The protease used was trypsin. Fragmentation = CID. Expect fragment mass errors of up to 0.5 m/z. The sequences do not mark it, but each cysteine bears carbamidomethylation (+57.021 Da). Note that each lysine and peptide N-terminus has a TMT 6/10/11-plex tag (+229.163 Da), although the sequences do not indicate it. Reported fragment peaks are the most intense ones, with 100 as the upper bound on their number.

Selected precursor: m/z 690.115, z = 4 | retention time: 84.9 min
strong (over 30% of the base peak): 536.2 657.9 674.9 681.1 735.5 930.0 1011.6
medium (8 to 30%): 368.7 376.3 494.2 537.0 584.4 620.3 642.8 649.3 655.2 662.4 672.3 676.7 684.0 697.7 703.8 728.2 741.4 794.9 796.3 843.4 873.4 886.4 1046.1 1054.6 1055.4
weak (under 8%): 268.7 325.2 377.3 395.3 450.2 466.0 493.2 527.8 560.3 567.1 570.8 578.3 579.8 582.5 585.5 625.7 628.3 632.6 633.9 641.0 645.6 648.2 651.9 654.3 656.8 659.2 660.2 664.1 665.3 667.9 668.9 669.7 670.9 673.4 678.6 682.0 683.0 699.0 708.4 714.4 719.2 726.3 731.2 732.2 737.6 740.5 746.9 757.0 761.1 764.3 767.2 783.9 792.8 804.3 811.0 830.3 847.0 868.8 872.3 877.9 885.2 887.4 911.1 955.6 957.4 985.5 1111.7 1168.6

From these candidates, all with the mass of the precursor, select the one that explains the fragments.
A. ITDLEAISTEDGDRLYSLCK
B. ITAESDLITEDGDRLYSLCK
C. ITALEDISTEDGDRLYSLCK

C; ITALEDISTEDGDRLYSLCK.

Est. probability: 0.99
Fragment annotation: {"y4++": 368.7, "y1": 376.3, "y1 iso1": 377.3, "y2": 536.2, "y2 iso1": 537.0, "b4": 628.3, "b10-H2O++ or y8++": 642.8, "y3": 649.3, "y10++": 728.2, "y12++": 843.4, "b14++": 873.4, "b15++": 930.0, "b7": 985.5, "b16++": 1011.6, "b17-H2O++": 1046.1, "b8-H2O": 1054.6, "b17++": 1055.4}